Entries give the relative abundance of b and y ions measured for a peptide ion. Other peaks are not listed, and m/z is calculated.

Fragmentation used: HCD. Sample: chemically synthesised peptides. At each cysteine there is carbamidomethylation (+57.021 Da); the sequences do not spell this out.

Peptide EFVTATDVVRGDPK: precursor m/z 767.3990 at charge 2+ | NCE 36
'147.113': 14 (y1);
'244.166': 100 (y2);
'277.118': 54 (b2);
'376.187': 6 (b3);
'416.214': 1 (y4);
'477.234': 3 (b4);
'548.271': 1 (b5);
'572.315': 3 (y5);
'579.809': 2 (y11²⁺);
'629.344': 1 (y12²⁺);
'671.383': 5 (y6);
'770.452': 13 (y7);
'885.479': 11 (y8);
'986.527': 23 (y9);
'1057.564': 21 (y10);
'1118.584': 2 (b10);
'1158.611': 36 (y11);
'1257.680': 9 (y12);
'1290.632': 46 (b12)

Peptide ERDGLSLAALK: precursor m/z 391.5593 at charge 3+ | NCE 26
'147.113': 21 (y1);
'201.639': 3 (y4²⁺);
'258.181': 6 (y5²⁺);
'260.197': 23 (y2);
'286.151': 8 (b2);
'301.697': 4 (y6²⁺);
'329.661': 4 (b6²⁺);
'331.234': 27 (y3);
'401.178': 11 (b3);
'402.271': 100 (y4);
'458.199': 35 (b4);
'515.355': 30 (y5);
'571.283': 33 (b5);
'602.387': 48 (y6);
'658.315': 31 (b6);
'771.400': 6 (b7)

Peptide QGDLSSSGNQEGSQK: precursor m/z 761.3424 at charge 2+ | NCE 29
'147.113': 8 (y1);
'186.087': 13 (b2);
'275.171': 4 (y2);
'301.114': 52 (b3);
'362.203': 9 (y3);
'414.198': 17 (b4);
'419.225': 37 (y4);
'501.230': 4 (b5);
'548.267': 20 (y5);
'554.747': 3 (y11²⁺);
'611.289': 3 (y12²⁺);
'676.326': 12 (y6);
'790.369': 11 (y7);
'847.390': 47 (y8);
'934.422': 56 (y9);
'1021.454': 90 (y10);
'1108.487': 100 (y11);
'1221.571': 23 (y12);
'1336.598': 9 (y13);
'1393.619': 10 (y14)

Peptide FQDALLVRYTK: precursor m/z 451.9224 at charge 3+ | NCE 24
'147.113': 4 (y1);
'276.134': 14 (b2);
'390.242': 3 (y6²⁺);
'391.161': 2 (b3);
'446.784': 7 (y7²⁺);
'462.198': 1 (b4);
'482.303': 11 (y8²⁺);
'539.816': 100 (y9²⁺);
'567.325': 3 (y4);
'603.846': 30 (y10²⁺);
'666.393': 7 (y5);
'779.477': 7 (y6);
'892.561': 2 (y7)

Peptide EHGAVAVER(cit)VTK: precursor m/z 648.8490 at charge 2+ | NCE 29
'147.113': 16 (y1);
'248.160': 31 (y2);
'267.109': 100 (b2);
'324.130': 19 (b3);
'347.229': 27 (y3);
'395.167': 23 (b4);
'494.236': 22 (b5);
'565.273': 6 (b6);
'584.328': 23 (y11²⁺);
'633.357': 14 (y5);
'664.341': 5 (b7);
'732.425': 8 (y6);
'793.384': 8 (b8);
'803.462': 44 (y7);
'902.531': 20 (y8);
'950.469': 6 (b9);
'1030.589': 52 (y10)

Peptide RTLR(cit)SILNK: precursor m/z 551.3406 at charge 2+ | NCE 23
'147.113': 44 (y1);
'261.156': 79 (y2);
'364.724': 12 (b6²⁺);
'374.240': 36 (y3);
'421.266': 4 (b7²⁺);
'528.325': 20 (b4);
'574.356': 28 (y5);
'615.357': 6 (b5);
'728.441': 56 (b6);
'841.525': 100 (b7);
'945.573': 3 (y8);
'955.568': 55 (b8)

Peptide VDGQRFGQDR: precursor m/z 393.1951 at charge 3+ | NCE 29
'175.119': 15 (y1);
'215.103': 5 (b2);
'389.701': 2 (y6²⁺);
'453.731': 3 (y7²⁺);
'475.226': 5 (y4);
'482.241': 96 (y8²⁺);
'539.755': 100 (y9²⁺);
'622.294': 7 (y5)

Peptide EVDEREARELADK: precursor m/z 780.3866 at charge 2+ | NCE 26
'147.113': 28 (y1);
'262.140': 47 (y2);
'333.177': 33 (y3);
'446.261': 28 (y4);
'544.296': 8 (y9²⁺);
'575.304': 35 (y5);
'608.818': 100 (y10²⁺);
'666.331': 8 (y11²⁺);
'707.334': 5 (b12²⁺);
'715.865': 20 (y12²⁺);
'1114.512': 16 (b9);
'1227.596': 19 (b10);
'1298.634': 28 (b11);
'1413.661': 25 (b12)

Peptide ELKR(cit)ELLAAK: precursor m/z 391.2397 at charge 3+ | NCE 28
'145.097': 3 (y3²⁺);
'147.113': 50 (y1);
'201.639': 10 (y4²⁺);
'218.150': 51 (y2);
'243.134': 2 (b2);
'289.187': 100 (y3);
'371.229': 1 (b3);
'402.271': 81 (y4);
'465.293': 7 (y8²⁺);
'515.355': 14 (y5);
'528.314': 1 (b4);
'644.398': 9 (y6);
'657.357': 3 (b5)